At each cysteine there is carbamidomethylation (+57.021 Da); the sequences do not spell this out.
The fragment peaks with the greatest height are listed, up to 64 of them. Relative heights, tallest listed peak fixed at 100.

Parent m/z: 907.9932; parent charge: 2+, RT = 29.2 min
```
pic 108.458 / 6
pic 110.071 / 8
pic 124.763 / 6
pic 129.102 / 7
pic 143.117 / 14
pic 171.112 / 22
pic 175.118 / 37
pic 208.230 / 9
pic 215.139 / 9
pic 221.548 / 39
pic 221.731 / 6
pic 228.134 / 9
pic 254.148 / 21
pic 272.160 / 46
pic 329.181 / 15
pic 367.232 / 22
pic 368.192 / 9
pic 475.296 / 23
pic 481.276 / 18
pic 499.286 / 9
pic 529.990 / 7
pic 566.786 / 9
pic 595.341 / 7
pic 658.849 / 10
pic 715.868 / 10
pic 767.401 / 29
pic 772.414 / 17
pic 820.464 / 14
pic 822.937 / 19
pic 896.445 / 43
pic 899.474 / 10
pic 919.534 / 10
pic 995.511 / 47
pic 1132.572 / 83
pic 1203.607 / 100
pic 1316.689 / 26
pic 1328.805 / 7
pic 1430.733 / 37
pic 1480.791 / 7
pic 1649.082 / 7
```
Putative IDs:
1. GITINIAHVEYETAKR - 0.99
PTMs: none
Elemental formula: C80H131N23O25
Monoisotopic mass: 1813.9686 Da
Error: +1.8 ppm
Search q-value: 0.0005
Neutral mass: 1813.972 Da
Residues the ladder does not order: G1-I2, Y11-E12, T13-K15
Matched peaks:
```
pic 108.458 / 6 "none"
pic 110.071 / 8 "immonium H"
pic 124.763 / 6 "none"
pic 129.102 / 7 "none"
pic 143.117 / 14 "a2"
pic 171.112 / 22 "b2"
pic 175.118 / 37 "y1"
pic 208.230 / 9 "none"
pic 215.139 / 9 "int(IT)"
pic 221.548 / 39 "none"
pic 221.731 / 6 "none"
pic 228.134 / 9 "int(IN)"
pic 254.148 / 21 "b3-H2O"
pic 272.160 / 46 "b3"
pic 329.181 / 15 "int(TIN)"
pic 367.232 / 22 "b4-H2O"
pic 368.192 / 9 "none"
pic 475.296 / 23 "y4"
pic 481.276 / 18 "b5-H2O"
pic 499.286 / 9 "b5"
pic 529.990 / 7 "none"
pic 566.786 / 9 "y9 2+"
pic 595.341 / 7 "b6-NH3"
pic 658.849 / 10 "y11 2+"
pic 715.868 / 10 "y12 2+"
pic 767.401 / 29 "y6"
pic 772.414 / 17 "y13 2+"
pic 820.464 / 14 "b8"
pic 822.937 / 19 "y14 2+"
pic 896.445 / 43 "y7"
pic 899.474 / 10 "precursor-NH3 2+"
pic 919.534 / 10 "b9"
pic 995.511 / 47 "y8"
pic 1132.572 / 83 "y9"
pic 1203.607 / 100 "y10"
pic 1316.689 / 26 "y11"
pic 1328.805 / 7 "none"
pic 1430.733 / 37 "y12"
pic 1480.791 / 7 "none"
pic 1649.082 / 7 "none"
```

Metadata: The sample: organism: Homo sapiens; material: ancient dental calculus; protein fraction: insoluble (GuHCl). Proteolysis: trypsin.